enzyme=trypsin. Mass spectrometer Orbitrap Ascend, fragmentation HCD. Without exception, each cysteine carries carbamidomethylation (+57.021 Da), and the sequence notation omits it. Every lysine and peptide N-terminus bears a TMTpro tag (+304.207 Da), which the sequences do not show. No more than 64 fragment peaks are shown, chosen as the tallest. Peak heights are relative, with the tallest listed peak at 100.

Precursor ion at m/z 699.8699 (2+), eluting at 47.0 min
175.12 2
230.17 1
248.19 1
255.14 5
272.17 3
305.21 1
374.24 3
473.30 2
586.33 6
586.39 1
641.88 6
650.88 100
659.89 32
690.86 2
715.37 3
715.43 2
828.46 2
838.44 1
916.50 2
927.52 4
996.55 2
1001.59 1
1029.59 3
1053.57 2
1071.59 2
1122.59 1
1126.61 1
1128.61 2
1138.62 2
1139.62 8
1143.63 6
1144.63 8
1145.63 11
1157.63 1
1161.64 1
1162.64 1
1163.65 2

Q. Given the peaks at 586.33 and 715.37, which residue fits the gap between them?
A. With a residue mass of 129.04, glutamate (E) matches the gap of 129.04.

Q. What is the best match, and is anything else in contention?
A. S[+79.9663]VLEGSGLPR, firm, 99%

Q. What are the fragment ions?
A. [(175.12, "y1"), (255.14, "y2-NH3"), (272.17, "y2"), (305.21, "cleaved tag"), (473.30, "b2-H3PO4"), (586.33, "y6"), (586.39, "b3-H3PO4"), (650.88, "precursor-H3PO4++"), (690.86, "precursor-H2O++"), (715.37, "y7"), (715.43, "b4-H3PO4"), (828.46, "y8"), (916.50, "b7-H3PO4"), (927.52, "y9"), (1029.59, "b8-H3PO4")]